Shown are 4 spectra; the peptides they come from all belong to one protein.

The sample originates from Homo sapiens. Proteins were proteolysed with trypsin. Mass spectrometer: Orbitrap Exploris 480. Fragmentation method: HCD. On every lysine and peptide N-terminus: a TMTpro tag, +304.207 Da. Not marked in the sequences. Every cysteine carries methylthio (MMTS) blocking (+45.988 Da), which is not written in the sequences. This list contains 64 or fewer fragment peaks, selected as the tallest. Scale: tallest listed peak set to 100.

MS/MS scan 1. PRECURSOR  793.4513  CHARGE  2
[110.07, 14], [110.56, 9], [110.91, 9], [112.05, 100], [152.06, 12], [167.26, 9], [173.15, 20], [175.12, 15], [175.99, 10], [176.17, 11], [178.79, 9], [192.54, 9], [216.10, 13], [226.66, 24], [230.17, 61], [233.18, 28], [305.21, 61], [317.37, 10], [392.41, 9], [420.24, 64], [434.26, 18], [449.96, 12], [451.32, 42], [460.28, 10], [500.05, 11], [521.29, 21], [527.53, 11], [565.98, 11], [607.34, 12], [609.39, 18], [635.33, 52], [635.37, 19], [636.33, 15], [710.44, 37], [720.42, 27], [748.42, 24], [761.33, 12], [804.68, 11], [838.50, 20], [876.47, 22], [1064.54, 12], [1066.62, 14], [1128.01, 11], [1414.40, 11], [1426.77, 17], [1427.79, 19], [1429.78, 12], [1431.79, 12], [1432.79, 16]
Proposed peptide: DTNIQTSAK
Certainty: 0.99
Peak labels: 305.21: cleaved tag, 420.24: b1, 451.32: y1, 521.29: b2, 607.34: a3, 609.39: y3, 635.33: b3, 710.44: y4, 720.42: a4, 748.42: b4, 838.50: y5, 876.47: b5, 1064.54: b7

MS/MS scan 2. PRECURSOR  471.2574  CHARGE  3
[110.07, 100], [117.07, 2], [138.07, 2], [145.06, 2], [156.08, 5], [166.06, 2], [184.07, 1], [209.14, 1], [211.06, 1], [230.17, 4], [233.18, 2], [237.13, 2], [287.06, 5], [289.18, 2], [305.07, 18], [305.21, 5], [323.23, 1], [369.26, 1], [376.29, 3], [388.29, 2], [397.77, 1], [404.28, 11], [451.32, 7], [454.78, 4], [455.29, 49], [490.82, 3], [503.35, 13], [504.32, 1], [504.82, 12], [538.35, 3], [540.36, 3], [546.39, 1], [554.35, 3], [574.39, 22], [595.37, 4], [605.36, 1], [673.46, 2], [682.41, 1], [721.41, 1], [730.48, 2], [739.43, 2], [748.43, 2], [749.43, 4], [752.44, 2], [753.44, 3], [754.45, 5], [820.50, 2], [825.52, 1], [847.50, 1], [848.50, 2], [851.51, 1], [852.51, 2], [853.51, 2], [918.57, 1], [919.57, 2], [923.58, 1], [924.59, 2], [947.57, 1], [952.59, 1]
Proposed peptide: KGDVVHC
Certainty: 0.90
Peak labels: 110.07: immonium H, 209.14: int(VH-CO), 237.13: int(VH), 287.06: y2-H2O, 305.07: y2, 305.21: cleaved tag, 369.26: b1++, 397.77: b2++, 455.29: b3++, 504.82: b4++, 554.35: b5++

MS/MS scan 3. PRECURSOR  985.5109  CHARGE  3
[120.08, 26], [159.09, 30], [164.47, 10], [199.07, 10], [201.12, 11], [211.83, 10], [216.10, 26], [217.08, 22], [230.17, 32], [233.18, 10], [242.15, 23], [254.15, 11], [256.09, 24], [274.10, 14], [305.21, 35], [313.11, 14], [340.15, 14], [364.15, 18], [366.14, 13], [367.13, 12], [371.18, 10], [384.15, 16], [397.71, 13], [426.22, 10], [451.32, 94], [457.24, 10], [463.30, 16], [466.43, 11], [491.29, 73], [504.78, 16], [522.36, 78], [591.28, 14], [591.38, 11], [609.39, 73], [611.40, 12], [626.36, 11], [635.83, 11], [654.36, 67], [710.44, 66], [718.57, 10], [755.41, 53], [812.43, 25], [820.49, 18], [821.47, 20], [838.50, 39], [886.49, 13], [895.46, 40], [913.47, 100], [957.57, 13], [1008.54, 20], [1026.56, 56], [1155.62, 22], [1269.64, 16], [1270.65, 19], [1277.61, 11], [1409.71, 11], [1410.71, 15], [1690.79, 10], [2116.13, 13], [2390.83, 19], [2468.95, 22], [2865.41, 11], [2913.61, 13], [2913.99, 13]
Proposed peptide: WYTGTLQDGTVFDTNIQTSAK
Certainty: 0.99
Peak labels: 120.08: immonium F, 159.09: immonium W, 199.07: int(DT-H2O), 201.12: int(TV), 216.10: int(TN), 217.08: int(DT), 242.15: int(LQ), 256.09: int(DGT-H2O), 274.10: int(DGT), 305.21: cleaved tag, 364.15: int(FDT), 451.32: y1, 457.24: int(TNIQ), 463.30: a1, 491.29: b1, 522.36: y2, 591.38: y3-H2O, 609.39: y3, 626.36: a2, 654.36: b2, 710.44: y4, 755.41: b3, 812.43: b4, 820.49: y5-H2O, 821.47: y5-NH3, 838.50: y5, 895.46: b5-H2O, 913.47: b5, 1008.54: b6-H2O, 1026.56: b6, 1269.64: b8, 1270.65: b8 M+1, 1409.71: b10-H2O, 1410.71: b10-H2O M+1

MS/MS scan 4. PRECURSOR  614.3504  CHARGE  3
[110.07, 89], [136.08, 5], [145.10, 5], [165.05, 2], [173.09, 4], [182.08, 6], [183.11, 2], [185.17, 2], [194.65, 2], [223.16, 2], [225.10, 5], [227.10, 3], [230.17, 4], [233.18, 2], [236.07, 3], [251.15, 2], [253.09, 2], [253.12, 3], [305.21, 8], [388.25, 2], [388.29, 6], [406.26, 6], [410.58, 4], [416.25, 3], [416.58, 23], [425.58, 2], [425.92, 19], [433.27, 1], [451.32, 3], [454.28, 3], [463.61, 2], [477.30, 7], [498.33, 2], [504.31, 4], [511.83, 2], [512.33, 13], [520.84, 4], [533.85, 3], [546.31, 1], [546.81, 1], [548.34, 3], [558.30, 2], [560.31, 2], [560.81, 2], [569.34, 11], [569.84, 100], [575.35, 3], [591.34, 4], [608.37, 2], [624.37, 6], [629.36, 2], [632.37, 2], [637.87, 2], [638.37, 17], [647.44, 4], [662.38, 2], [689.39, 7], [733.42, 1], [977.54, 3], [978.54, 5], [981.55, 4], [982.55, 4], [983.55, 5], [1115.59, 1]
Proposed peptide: TANKDHLVTAY
Certainty: 0.99
Peak labels: 110.07: immonium H, 136.08: immonium Y, 145.10: int(TA-CO), 173.09: int(TA), 182.08: y1, 223.16: int(HL-CO), 225.10: int(DH-CO), 251.15: int(HL), 253.09: int(DH), 253.12: y2, 305.21: cleaved tag, 406.26: b1, 477.30: b2, 512.33: b4++, 548.34: int(KD), 569.84: b5++, 591.34: b3, 629.36: b6-H2O++, 638.37: b6++, 662.38: int(NKD), 733.42: int(ANKD)

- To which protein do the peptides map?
  Peptidyl-prolyl cis-trans isomerase FKBP3 (FKBP3, Q00688).

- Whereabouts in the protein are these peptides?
  TANKDHLVTAY (53-63), KGDVVHC (127-133), WYTGTLQDGTVFDTNIQTSAK (134-154), DTNIQTSAK (146-154).

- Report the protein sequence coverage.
  The covered part amounts to 39 of 224 residues (17%).